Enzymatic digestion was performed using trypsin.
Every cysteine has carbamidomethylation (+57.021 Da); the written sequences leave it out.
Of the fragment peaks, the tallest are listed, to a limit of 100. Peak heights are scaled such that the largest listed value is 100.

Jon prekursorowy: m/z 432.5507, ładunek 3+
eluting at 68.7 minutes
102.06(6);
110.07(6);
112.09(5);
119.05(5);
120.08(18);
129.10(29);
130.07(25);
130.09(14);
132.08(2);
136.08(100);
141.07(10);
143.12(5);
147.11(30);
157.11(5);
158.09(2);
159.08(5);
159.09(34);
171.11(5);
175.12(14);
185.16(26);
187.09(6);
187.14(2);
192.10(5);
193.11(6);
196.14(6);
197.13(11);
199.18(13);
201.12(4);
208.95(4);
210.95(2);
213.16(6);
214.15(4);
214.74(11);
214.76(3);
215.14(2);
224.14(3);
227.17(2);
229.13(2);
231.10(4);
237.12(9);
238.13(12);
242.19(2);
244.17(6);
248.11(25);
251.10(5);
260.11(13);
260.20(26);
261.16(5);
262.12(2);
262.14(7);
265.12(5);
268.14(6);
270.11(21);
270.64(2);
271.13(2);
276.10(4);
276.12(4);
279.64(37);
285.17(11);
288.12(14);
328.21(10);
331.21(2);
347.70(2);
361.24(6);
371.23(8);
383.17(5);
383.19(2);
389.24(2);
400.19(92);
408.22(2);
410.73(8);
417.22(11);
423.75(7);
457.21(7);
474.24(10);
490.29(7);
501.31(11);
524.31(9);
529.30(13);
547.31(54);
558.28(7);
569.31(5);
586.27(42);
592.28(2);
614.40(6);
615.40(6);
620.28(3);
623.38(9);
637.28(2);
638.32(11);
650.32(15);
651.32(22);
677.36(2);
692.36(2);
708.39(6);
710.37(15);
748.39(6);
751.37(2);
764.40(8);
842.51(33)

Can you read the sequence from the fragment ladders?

Since the precursor at m/z 432.5507 has charge 3+, its neutral mass is 1294.630 Da.

Start at 19.018 (water plus a proton) and follow the y series from the C-terminus:
y1 147.11: +128.09 = K
y2 260.20: +113.09 = L/I
y3 389.24: +129.04 = E
y4 490.29: +101.05 = T
y5 547.31: +57.02 = G
y6 710.37: +163.06 = Y
Remainder from the last y ion to MH+: 585.27 = a gap, left open

b ladder, starting at 1.007 for a proton, read from the N-terminus:
b2 285.17: +284.16 = possibly Q + R
b3 400.19: +115.02 = D
b4 586.27: +186.08 = W

Combined: [gap 284.16]DWYGTELK. These steps give only the mass of each gap. Read L as L or I.

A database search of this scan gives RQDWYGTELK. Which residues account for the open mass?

Gap 284.16 -> RQ (284.160)
The peptide's calculated mass is 1294.631 Da.

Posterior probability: 99%
Explained peaks: y1 = 147.11, y2 = 260.20, y3 = 389.24, y4 = 490.29, y5 = 547.31, y6 = 710.37, b2 = 285.17, b3 = 400.19, b4 = 586.27, y1-H2O = 129.10, y1-NH3 = 130.09, y2-H2O = 242.19, y3-H2O = 371.23, y5-H2O = 529.30, y6-H2O = 692.36, b2-NH3 = 268.14, b3-NH3 = 383.17, a4 = 558.28, internal-GT-H2O = 141.07, internal-GT = 159.08, internal-TE = 231.10, internal-GTE-H2O = 270.11, internal-GTE = 288.12, E immonium = 102.06, R-NH3 immonium = 112.09, Y immonium = 136.08, W immonium = 159.09